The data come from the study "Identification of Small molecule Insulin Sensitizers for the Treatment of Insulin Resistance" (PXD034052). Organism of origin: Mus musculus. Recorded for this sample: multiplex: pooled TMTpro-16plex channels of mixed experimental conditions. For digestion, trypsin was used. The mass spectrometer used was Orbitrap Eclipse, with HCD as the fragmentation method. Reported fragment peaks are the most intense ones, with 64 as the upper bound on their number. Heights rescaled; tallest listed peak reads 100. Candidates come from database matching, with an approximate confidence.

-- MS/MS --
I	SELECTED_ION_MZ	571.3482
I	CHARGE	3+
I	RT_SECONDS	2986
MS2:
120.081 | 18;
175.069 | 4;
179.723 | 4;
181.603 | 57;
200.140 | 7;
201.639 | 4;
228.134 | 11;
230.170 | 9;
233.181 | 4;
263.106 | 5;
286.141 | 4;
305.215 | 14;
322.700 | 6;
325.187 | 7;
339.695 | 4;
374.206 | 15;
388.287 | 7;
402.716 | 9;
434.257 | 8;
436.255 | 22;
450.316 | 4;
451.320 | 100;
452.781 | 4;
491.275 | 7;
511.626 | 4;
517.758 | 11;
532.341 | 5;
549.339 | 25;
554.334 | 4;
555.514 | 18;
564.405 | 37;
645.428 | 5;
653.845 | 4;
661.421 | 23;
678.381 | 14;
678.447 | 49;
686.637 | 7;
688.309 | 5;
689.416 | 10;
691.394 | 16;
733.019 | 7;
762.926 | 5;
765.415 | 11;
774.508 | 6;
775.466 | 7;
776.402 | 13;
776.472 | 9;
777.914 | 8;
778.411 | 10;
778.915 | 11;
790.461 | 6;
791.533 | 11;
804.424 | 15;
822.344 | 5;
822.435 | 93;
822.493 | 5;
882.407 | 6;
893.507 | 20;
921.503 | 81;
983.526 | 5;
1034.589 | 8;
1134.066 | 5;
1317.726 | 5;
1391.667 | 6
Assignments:
451.320 y(1)
564.405 y(2)
678.447 y(3)
791.533 y(4)
436.255 b(1)
549.339 b(2)
678.381 b(3)
765.415 b(4)
822.435 b(5)
921.503 b(6)
1034.589 b(7)
661.421 y(3)-NH3
774.508 y(4)-NH3
804.424 b(5)-H2O
893.507 a(6)
200.140 int(IN-CO)
228.134 int(IN)
305.215 tag ion
Peptide: (tmtpro)-MIESGVINLK(tmtpro)
Match confidence: high
Not ruled out: nothing close
Formula: C64[13C]14H136N14[15N]4O21S | Theoretical neutral mass: 1711.0199 Da | Matched intensity: 59% | Backbone bonds with an ion: 9 of 9 | Source protein: ATP synthase F(1) complex catalytic subunit beta, mitochondrial (Atp5f1b, P56480) | Protein positions: 250-259 | Protein's organism: Mus musculus | Residues whose order the peaks leave open: none